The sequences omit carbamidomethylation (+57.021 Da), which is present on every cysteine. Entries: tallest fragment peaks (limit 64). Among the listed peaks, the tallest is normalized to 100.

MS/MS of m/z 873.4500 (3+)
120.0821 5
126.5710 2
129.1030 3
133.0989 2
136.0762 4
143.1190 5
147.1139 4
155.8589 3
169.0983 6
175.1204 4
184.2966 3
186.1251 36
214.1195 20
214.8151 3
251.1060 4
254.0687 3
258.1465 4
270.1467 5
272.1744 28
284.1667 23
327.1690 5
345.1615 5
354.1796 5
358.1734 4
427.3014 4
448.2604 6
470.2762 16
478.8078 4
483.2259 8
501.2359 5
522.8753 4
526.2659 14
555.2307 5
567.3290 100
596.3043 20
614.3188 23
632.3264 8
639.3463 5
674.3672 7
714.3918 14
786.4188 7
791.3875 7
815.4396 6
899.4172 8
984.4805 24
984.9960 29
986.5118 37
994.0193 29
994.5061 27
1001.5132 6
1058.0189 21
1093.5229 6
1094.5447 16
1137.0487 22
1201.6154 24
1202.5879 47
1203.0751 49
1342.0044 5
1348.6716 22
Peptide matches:
* GISSSTVPATQQLFSQGNTFPPTPR (90%)
Mods: none | Error: +5.5 ppm | Intensity explained: 51% | Bond coverage: 11 of 24 | From protein: Aryl hydrocarbon receptor nuclear translocator (ARNT, P27540) | Taxon: Homo sapiens | Precursor neutral mass: 2617.328 Da | Order not fixed by the main ion series: G1-S3, S4-V7, P8-L13, S15-Q16, G17-N18, P22-T23
Labelled peaks: 120.0821 = imm(F), 143.1190 = a2, 169.0983 = PA internal, 175.1204 = y1, 258.1465 = b3, 270.1467 = PAT internal, 272.1744 = y2, 284.1667 = y5 2+, 327.1690 = b4-H2O, 358.1734 = TQQ internal, 470.2762 = y4, 526.2659 = PATQQ internal, 567.3290 = y5, 614.3188 = b7-H2O, 632.3264 = b7, 639.3463 = PATQQL internal, 714.3918 = y6, 786.4188 = y14-H2O 2+, 815.4396 = y7, 984.9960 = y18-H2O 2+, 986.5118 = y9, 994.0193 = y18 2+, 1201.6154 = y11, 1348.6716 = y12

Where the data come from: organism=Homo sapiens. The enzyme used for digestion was trypsin. Acquired with HCD fragmentation.